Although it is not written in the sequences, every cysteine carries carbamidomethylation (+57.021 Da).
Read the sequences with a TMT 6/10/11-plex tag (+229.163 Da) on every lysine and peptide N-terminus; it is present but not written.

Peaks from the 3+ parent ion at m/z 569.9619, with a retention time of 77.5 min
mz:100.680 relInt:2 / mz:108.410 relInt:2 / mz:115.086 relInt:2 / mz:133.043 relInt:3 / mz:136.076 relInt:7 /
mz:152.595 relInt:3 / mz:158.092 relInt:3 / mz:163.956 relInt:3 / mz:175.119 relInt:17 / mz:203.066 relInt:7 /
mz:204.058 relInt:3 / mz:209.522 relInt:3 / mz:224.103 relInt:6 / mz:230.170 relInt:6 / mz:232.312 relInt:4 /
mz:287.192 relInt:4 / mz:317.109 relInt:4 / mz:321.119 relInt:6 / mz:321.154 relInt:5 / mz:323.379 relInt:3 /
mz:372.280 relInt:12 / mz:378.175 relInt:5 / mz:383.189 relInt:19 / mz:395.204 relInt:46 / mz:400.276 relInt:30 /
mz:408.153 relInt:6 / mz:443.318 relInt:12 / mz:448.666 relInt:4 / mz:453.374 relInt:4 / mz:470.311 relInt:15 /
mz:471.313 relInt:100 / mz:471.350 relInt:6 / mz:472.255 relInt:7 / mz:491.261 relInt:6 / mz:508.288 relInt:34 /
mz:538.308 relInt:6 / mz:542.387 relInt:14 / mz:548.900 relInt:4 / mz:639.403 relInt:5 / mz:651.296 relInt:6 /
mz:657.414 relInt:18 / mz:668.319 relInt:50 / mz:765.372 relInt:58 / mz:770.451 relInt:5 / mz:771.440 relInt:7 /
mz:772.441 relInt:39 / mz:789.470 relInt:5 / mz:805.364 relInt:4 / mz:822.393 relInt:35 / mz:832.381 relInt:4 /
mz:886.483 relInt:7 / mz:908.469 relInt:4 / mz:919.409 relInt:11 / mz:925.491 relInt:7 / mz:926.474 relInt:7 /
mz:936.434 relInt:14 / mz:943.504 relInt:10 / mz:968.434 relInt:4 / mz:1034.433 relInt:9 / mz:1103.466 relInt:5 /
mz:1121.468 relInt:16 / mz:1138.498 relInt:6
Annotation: 175.119 = y1 +R; 395.204 = y3 +GY; 508.288 = y4 +L; 668.319 = y5 +C; 765.372 = y6 +P; 383.189 = y6^2+; 822.393 = y7 +G; 936.434 = y8 +N; 1138.498 = y10 +SD; 287.192 = b1 +G; 400.276 = b2 +L; 471.313 = b3 +A; 657.414 = b5 +VS; 772.441 = b6 +D; 886.483 = b7 +N; 943.504 = b8 +G; 158.092 = y1-17; 321.154 = y2-17; 378.175 = y3-17; 491.261 = y4-17; 651.296 = y5-17; 805.364 = y7-17; 919.409 = y8-17; 1034.433 = y9-17; 1121.468 = y10-17; 639.403 = b5-18; 925.491 = b8-18; 926.474 = b8-17; 372.280 = a2; 443.318 = a3; 203.066 = SD internal; 317.109 = SDN internal; 133.043 = Imm-C(cam); 136.076 = Imm-Y; 230.170 = tag ion
Putative peptide: GLAVSDNGPCLGYR (very strong, 99%)
Modified residues: only the fixed ones; Chemical formula: C70[13C]4H119N20[15N]O23S; Theoretical neutral mass: 1706.8613 Da; Intensity explained: 82%; Bond coverage: 12 of 13; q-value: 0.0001; Precursor neutral mass: 1706.864 Da; Order not shown by the fragments: G12-Y13

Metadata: The sample was obtained from Felis catus. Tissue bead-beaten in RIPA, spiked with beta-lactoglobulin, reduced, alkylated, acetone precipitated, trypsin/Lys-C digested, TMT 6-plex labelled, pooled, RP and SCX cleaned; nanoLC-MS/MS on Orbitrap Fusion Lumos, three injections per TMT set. Experimental condition: material: kidney medulla. Digestion enzyme: trypsin. Data acquired on Orbitrap Fusion Lumos.